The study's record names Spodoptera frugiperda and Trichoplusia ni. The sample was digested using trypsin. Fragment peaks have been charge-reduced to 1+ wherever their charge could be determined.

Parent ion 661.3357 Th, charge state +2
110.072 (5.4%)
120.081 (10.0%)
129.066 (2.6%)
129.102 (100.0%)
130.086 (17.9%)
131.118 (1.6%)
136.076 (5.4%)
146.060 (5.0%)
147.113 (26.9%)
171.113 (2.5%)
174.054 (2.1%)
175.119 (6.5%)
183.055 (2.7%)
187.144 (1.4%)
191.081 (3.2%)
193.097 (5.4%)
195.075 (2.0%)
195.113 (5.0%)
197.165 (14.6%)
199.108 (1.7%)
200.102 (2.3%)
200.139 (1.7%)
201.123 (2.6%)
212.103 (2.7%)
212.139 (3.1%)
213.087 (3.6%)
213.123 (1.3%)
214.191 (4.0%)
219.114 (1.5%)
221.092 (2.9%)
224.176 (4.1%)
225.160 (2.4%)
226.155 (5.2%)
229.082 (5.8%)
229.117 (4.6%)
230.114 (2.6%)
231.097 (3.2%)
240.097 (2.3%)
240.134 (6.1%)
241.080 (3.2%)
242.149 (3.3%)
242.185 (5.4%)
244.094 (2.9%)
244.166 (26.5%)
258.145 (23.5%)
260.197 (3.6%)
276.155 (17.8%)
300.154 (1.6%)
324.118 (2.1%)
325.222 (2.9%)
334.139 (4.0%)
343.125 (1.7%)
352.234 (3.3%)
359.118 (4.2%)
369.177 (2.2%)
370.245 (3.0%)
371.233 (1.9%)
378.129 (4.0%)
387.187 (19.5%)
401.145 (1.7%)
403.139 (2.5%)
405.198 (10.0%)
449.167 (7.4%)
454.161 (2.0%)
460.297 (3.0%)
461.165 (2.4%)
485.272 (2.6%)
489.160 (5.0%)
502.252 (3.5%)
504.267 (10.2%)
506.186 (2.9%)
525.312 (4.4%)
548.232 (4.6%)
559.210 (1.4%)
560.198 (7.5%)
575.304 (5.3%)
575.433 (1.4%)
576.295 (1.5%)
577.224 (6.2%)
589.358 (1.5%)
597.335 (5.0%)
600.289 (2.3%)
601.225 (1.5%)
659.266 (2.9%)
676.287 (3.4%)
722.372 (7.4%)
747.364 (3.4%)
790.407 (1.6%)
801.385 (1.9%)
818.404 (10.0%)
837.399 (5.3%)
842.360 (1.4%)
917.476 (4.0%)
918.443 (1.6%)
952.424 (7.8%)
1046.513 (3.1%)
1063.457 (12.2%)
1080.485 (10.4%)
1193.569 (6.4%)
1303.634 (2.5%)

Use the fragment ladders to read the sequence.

The 2+ precursor ion, m/z 661.3357, has neutral mass 1320.657 Da.

Series: y; read from: C-terminus; start: water plus a proton (19.018):
y1 147.113: +128.095 = K
y2 276.155: +129.042 = E
y3 405.198: +129.043 = E
y4 504.267: +99.069 = V
y5 575.304: +71.037 = A
y6 722.372: +147.068 = F
y7 837.399: +115.027 = D
y8 952.424: +115.025 = D
y9 1080.485: +128.061 = Q
y10 1193.569: +113.084 = L/I
From the final y ion to the whole peptide (MH+): 128.10 = K

b ladder, starting at 1.007 for a proton, read from the N-terminus:
b2 242.185: +241.178 = a gap that fits K + L/I (order open)
b3 370.245: +128.060 = Q
b4 485.272: +115.027 = D
b6 747.364: +262.092 = a gap that fits D + F, or M + M (order open)
b7 818.404: +71.040 = A
b8 917.476: +99.072 = V
b9 1046.513: +129.037 = E
MH+ - H2O - last b ion: 257.14 = a gap that fits E + K, or R + T (order open)

The sequence assigned to this spectrum is KIQDDFAVEEK, and its computed mass is 1320.656 Da. The ladders do not distinguish L from I.

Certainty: 99%
Peak assignments:
129.102 → y1-H2O
147.113 → y1
258.145 → y2-H2O
387.187 → y3-H2O
130.086 → y1-NH3
276.155 → y2
1063.457 → y9-NH3
1080.485 → y9
504.267 → y4
818.404 → b7
120.081 → imm F
405.198 → y3
952.424 → y8
449.167 → internal DDFA
722.372 → y6
1193.569 → y10
242.185 → b2
837.399 → y7
575.304 → y5
359.118 → internal QDD
224.176 → b2-H2O
334.139 → internal DFA
378.129 → internal DDF
214.191 → a2
917.476 → b8
747.364 → b6
352.234 → b3-H2O
1046.513 → b9
370.245 → b3
506.186 → internal QDDF
485.272 → b4
225.160 → b2-NH3
801.385 → b7-NH3
300.154 → internal AVE
790.407 → a7